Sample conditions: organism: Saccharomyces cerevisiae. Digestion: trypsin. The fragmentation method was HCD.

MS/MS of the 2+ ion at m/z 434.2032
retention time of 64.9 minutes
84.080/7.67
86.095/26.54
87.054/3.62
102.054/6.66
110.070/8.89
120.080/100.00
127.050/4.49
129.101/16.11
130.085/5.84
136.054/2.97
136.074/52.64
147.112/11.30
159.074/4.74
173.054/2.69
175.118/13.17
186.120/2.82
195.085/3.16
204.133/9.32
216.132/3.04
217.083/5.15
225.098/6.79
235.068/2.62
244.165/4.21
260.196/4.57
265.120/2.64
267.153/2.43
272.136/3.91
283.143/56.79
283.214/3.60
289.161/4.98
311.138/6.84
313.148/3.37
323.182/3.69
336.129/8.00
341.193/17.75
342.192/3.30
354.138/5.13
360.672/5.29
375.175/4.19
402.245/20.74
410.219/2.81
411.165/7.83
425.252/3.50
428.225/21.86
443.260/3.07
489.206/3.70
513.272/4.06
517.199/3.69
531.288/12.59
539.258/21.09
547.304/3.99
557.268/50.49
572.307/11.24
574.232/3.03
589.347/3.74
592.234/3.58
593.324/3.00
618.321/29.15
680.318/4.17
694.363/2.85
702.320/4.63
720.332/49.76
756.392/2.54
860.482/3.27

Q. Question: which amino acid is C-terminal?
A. K, that is, lysine.

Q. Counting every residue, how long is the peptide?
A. Peptide length = 7 residues.

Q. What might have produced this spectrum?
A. FYESHGK - near certain, 99%

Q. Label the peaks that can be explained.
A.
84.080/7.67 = Imm-K-NH3
86.095/26.54 = unknown
87.054/3.62 = unknown
102.054/6.66 = Imm-E
110.070/8.89 = Imm-H
120.080/100.00 = Imm-F
127.050/4.49 = unknown
129.101/16.11 = y1-H2O
130.085/5.84 = y1-NH3
136.054/2.97 = unknown
136.074/52.64 = Imm-Y
147.112/11.30 = y1
159.074/4.74 = unknown
173.054/2.69 = unknown
175.118/13.17 = unknown
186.120/2.82 = unknown
195.085/3.16 = unknown
204.133/9.32 = y2
216.132/3.04 = unknown
217.083/5.15 = ES internal
225.098/6.79 = SH internal
235.068/2.62 = unknown
244.165/4.21 = unknown
260.196/4.57 = unknown
265.120/2.64 = unknown
267.153/2.43 = unknown
272.136/3.91 = unknown
283.143/56.79 = a2
283.214/3.60 = unknown
289.161/4.98 = unknown
311.138/6.84 = b2
313.148/3.37 = unknown
323.182/3.69 = y3-H2O
336.129/8.00 = ESH-H2O internal
341.193/17.75 = y3
342.192/3.30 = unknown
354.138/5.13 = ESH internal
360.672/5.29 = y6^2
375.175/4.19 = unknown
402.245/20.74 = unknown
410.219/2.81 = y4-H2O
411.165/7.83 = ESHG internal
425.252/3.50 = unknown
428.225/21.86 = y4
443.260/3.07 = unknown
489.206/3.70 = unknown
513.272/4.06 = unknown
517.199/3.69 = unknown
531.288/12.59 = unknown
539.258/21.09 = y5-H2O
547.304/3.99 = unknown
557.268/50.49 = y5
572.307/11.24 = unknown
574.232/3.03 = unknown
589.347/3.74 = unknown
592.234/3.58 = unknown
593.324/3.00 = unknown
618.321/29.15 = unknown
680.318/4.17 = unknown
694.363/2.85 = unknown
702.320/4.63 = y6-H2O
720.332/49.76 = y6
756.392/2.54 = unknown
860.482/3.27 = unknown

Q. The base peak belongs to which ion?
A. Peak m/z 120.080 -> Imm-F: the immonium ion of phenylalanine.